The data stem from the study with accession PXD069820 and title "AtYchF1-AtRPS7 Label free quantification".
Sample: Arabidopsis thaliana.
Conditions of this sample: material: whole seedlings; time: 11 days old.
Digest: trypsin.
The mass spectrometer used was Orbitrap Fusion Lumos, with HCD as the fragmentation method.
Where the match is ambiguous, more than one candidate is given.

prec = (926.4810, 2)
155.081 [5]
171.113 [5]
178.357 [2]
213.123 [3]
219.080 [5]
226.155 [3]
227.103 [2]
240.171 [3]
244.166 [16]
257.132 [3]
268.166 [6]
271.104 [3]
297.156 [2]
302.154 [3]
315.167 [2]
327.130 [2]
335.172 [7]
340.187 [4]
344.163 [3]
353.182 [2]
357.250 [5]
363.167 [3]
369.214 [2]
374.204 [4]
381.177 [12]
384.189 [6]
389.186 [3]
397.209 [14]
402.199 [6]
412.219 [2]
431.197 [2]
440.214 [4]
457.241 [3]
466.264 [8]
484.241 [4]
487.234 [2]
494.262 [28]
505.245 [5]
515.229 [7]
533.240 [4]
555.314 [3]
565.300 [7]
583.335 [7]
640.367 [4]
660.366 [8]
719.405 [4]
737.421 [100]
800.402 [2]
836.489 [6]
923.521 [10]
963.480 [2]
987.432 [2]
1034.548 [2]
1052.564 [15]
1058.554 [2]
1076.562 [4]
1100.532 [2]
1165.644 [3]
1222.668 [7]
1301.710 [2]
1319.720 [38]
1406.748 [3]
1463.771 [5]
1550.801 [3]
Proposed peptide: GLMSGSPGIESVPGPELPK [99%]
Mods: none
Theoretical neutral mass: 1850.9448 Da
Explained intensity: 76%
Precursor neutral mass: 1850.947 Da
Termini: one end was not made by the enzyme
Annotation: 737.421 is y7+, 1319.720 is y13+, 494.262 is internal PGPEL, 244.166 is y2+, 1052.564 is y10+, 397.209 is internal PGIE, 381.177 is internal PGPE, 923.521 is y9+, 660.366 is y13++, 515.229 is b6-H2O+, 1222.668 is y12+, 836.489 is y8+, 268.166 is internal PGI, 505.245 is a6+, 155.081 is internal PG, 219.080 is internal MS, 171.113 is b2+, 357.250 is y3+, 1463.771 is y15+, 484.241 is internal PGIES, 640.367 is y6+, 340.187 is internal PEL, 719.405 is y7-H2O+, 533.240 is b6+, 1165.644 is y11+, 1550.801 is y16+, 302.154 is b3+, 226.155 is y2-H2O+, 1406.748 is y14+, 389.186 is b4+, 1034.548 is y10-H2O+, 227.103 is internal PE, 1301.710 is y13-H2O+, 800.402 is b9+